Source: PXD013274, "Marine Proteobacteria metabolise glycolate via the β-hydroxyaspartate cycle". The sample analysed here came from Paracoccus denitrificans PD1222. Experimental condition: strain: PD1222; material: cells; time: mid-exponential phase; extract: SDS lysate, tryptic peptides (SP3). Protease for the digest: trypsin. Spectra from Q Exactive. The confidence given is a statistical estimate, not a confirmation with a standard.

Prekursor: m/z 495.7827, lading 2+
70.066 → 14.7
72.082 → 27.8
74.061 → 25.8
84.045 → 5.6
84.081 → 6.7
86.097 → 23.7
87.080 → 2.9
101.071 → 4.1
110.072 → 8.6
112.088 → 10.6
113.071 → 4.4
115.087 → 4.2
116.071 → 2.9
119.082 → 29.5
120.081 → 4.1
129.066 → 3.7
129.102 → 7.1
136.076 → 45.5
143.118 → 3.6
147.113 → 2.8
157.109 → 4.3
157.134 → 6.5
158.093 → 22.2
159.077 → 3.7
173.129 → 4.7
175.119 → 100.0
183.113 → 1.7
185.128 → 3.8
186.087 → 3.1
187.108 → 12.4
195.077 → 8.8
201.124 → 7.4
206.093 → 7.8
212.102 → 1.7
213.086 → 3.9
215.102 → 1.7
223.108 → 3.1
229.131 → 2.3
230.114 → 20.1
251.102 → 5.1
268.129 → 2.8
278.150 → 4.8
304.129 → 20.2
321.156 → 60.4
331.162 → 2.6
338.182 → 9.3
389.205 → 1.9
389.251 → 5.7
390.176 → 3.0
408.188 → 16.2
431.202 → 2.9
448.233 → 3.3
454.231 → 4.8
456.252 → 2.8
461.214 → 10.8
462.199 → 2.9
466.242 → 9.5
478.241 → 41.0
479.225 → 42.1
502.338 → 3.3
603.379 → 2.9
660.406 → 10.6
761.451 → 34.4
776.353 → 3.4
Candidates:
1) TQTGTLTIR (99%)
Elemental formula: C41H75N13O15 | Mass error: +0.3 ppm | Intensity explained: 37% | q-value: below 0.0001 | From protein: Phosphoglucomutase/phosphomannomutase alpha/beta/alpha domain I (Pden_4824, A1BBJ1) | Organism: Paracoccus denitrificans | Neutral mass: 989.551 Da
Labelled peaks: y1 at 175.12, y7 at 761.45, a1 at 74.06, immonium L/I at 86.10, y1-NH3 at 158.09, b2 at 230.11, immonium R-NH3 at 112.09, y6 at 660.41, y3 at 389.25, immonium Q-NH3 at 84.05, y1-H2O at 157.11, immonium Q at 101.07, b2-NH3 at 213.09, y4 at 502.34, y5 at 603.38, b3 at 331.16, b2-H2O at 212.10